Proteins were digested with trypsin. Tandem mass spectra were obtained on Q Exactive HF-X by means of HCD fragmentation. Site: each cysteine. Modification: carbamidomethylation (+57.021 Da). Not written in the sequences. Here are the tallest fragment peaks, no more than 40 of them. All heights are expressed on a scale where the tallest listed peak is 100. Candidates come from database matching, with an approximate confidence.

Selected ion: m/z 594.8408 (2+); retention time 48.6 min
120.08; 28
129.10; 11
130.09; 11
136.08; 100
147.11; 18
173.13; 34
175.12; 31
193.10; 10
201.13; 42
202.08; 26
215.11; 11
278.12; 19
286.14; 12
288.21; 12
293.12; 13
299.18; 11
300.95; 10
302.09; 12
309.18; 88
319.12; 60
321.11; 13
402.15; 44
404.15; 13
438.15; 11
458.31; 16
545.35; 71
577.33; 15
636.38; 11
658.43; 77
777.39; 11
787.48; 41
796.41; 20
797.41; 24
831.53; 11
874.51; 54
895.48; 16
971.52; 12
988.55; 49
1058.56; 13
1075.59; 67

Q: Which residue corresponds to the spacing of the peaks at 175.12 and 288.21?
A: The spacing of 113.09 matches leucine or isoleucine (L/I), whose residue mass is 113.08.

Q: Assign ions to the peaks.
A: 175.12 -> y1 +R, 288.21 -> y2 +L, 458.31 -> y4 +AV, 545.35 -> y5 +S, 658.43 -> y6 +L, 787.48 -> y7 +E, 874.51 -> y8 +S, 988.55 -> y9 +N, 1075.59 -> y10 +S, 201.13 -> b2 +IS, 971.52 -> y9-NH3, 1058.56 -> y10-NH3, 173.13 -> a2, 202.08 -> int SN

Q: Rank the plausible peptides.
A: ISNSELSAVLR
Probability correct: 90%
Lower-ranked matches: LSNSELSAVLR (confidence 5%)
Leucine and isoleucine cannot be told apart here.